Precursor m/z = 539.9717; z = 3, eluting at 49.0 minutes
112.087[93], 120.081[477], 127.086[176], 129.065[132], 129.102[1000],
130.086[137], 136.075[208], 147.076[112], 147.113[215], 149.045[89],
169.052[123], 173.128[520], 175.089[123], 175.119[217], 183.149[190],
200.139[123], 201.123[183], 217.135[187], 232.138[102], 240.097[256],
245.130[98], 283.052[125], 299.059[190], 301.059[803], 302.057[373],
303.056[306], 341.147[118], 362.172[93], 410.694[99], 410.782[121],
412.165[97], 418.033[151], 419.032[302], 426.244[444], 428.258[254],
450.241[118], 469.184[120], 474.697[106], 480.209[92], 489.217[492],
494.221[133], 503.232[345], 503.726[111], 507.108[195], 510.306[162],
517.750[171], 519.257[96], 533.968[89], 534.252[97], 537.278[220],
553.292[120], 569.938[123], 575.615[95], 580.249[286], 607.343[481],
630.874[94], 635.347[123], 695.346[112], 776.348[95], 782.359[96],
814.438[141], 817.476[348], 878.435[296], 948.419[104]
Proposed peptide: QQTPFAKPLPTYVK - fairly confident
Calculated monoisotopic mass: 1616.8926 Da | Mass error: +0.4 ppm | Explained intensity: 26% | Bond coverage: 4 of 13 | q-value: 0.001 | From protein: E1A-binding protein p400 (Ep400, Q8CHI8) | Location: 2259-2272 | Protein's organism: Mus musculus | Residues the ladder does not order: Q1-T3, P4-K7, P8-L9, P10-V13
Fragment matches:
| m/z | ion |
|---|---|
| 120.08 | F immonium |
| 129.10 | y(1)-H2O |
| 130.09 | y(1)-NH3 |
| 136.08 | Y immonium |
| 147.11 | y(1) |
| 240.10 | b(2)-NH3 |
| 341.15 | b(3)-NH3 |
| 533.97 | p-H2O^3+ |
| 607.34 | y(5) |
| 630.87 | y(11)^2+ |
| 817.48 | y(7) |

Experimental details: The biological source of the sample is Mus musculus. The study asks which proteins bind ARAF in NRAS-mutated mouse melanoma cells. Endogenous ARAF was immunoprecipitated from ARAF-only cells (BRAF and CRAF double knockout, 5 replicates) and from control cells with shRNA knockdown of ARAF (4 replicates). The immune complexes were compared by label-free quantitative LC-MS/MS. Recorded for this sample: strain: NRAS-mutated mouse melanoma cells; material: cultured melanoma cells; medium: HAM F-12 with 10% fetal bovine serum; extract: anti-ARAF immunoprecipitation, on-bead tryptic digest. Proteins were cut into peptides with trypsin. Run on Q Exactive HF-X, fragmented with HCD.